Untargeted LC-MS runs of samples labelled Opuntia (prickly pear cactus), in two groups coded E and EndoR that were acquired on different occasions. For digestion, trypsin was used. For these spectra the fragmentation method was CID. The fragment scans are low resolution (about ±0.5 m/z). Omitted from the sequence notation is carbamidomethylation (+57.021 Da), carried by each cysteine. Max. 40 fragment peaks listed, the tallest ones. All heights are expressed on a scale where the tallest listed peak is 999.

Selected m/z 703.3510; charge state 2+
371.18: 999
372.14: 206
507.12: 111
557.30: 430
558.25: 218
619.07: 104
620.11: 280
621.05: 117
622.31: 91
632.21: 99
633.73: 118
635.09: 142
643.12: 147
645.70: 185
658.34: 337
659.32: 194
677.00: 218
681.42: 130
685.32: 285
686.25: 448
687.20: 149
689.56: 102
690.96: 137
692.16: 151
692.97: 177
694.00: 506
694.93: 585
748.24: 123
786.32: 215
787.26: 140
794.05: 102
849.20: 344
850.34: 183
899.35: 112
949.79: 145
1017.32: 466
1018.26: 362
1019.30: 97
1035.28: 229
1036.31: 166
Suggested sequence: [Gln->pyro-Glu]-QYTMLQTWPVR, probability 0.99
Modifications: cyclisation to pyroglutamate on the N-terminus | Chemical formula: C65H96N16O17S | Order not fixed by the main ion series: Q1-M4, P9-R11
Ions assigned: y3 at 371.18, y4 at 557.30, y5 at 658.34, y6 at 786.32, y7 at 899.35, b4 at 507.12, b5 at 620.11, b6 at 748.24, b7 at 849.20, b8 at 1035.28, b8-H2O at 1017.32, p-H2O^2 at 694.00, y3+i at 372.14, b5+i at 621.05, y6+i at 787.26, b7+i at 850.34, b8-H2O+i at 1018.26, b8+i at 1036.31